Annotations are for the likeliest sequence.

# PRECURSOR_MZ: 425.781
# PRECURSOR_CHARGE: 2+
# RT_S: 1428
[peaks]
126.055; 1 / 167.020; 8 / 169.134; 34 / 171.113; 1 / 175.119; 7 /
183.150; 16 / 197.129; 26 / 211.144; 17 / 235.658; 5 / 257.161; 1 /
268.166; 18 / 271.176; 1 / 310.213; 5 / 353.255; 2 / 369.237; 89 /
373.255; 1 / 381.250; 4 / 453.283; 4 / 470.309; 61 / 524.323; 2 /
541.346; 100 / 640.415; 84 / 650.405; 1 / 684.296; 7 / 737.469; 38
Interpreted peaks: int PV-CO (169.134); int VA (171.113); y1 (175.119); a2 (183.150); int PV (197.129); b2 (211.144); y4²⁺ (235.658); y2-NH3 (257.161); int PVA (268.166); y5²⁺ (271.176); b3 (310.213); a4 (353.255); y7²⁺ (369.237); y3 (373.255); b4 (381.250); y4-NH3 (453.283); y4 (470.309); y5-NH3 (524.323); y5 (541.346); y6 (640.415); y7 (737.469)
Peptide matches:
  LPVAPVVR (confident)
Modifications: none
Chemical formula: C40H71N11O9
Calculated monoisotopic mass: 849.5436 Da
Matched intensity: 97%
Backbone bonds with an ion: 6 of 7
Species: Methanococcus maripaludis
Termini: one end was not made by the enzyme
Residues whose order the peaks leave open: none

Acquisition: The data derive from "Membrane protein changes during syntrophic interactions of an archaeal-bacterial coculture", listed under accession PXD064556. The study covers Nitratidesulfovibrio vulgaris str. Hildenborough and Methanococcus maripaludis S2. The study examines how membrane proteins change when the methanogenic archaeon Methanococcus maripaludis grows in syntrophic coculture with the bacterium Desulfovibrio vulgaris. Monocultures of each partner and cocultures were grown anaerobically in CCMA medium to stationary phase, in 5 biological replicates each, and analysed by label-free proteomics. Recorded for this sample: treatment: monoculture; material: whole cells; medium: CCMA medium, anaerobic, 37 °C; time: stationary phase. The protease used was trypsin. The instrument in this experiment was Orbitrap Exploris 480; ions were fragmented by HCD.